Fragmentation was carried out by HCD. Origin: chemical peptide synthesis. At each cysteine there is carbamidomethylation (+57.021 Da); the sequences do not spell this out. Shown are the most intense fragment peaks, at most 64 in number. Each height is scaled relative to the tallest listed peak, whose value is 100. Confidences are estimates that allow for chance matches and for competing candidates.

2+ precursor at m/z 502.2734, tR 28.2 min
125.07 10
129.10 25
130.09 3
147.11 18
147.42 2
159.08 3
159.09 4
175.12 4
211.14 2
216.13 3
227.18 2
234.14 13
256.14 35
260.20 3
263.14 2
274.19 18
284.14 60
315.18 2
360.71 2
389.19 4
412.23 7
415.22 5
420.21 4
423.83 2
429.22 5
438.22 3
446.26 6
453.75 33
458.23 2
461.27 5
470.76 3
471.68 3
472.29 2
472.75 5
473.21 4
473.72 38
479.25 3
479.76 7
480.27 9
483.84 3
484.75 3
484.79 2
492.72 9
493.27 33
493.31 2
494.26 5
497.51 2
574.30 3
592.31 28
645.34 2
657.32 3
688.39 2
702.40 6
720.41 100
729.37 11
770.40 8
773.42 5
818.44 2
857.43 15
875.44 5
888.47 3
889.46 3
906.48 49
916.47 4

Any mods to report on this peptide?
No, none to report.

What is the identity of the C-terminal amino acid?
Lysine [K].

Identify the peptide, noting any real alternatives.
PWKMNLSK
Confidence: high, 99%
Could also be: none

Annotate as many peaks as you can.
129.10 = y1-H2O, 130.09 = y1-NH3, 147.11 = y1, 159.09 = imm(W), 216.13 = y2-H2O, 234.14 = y2, 256.14 = a2, 263.14 = b4-H2O^2, 284.14 = b2, 315.18 = internal WK, 360.71 = y6^2, 412.23 = b3, 420.21 = b7-H2O^2, 429.22 = b7^2, 453.75 = y7^2, 461.27 = y4, 493.27 = parent-H2O^2, 574.30 = y5-H2O, 592.31 = y5, 657.32 = b5, 702.40 = y6-H2O, 720.41 = y6, 770.40 = b6, 857.43 = b7, 888.47 = y7-H2O, 889.46 = y7-NH3, 906.48 = y7

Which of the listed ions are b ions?
b2, b3, b5, b6 and b7.

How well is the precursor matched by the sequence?
Computed m/z 502.2733, giving +0.2 ppm error.

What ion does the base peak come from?
At m/z 720.41: y6, corresponding to the last 6 residues (KMNLSK), charge 1+.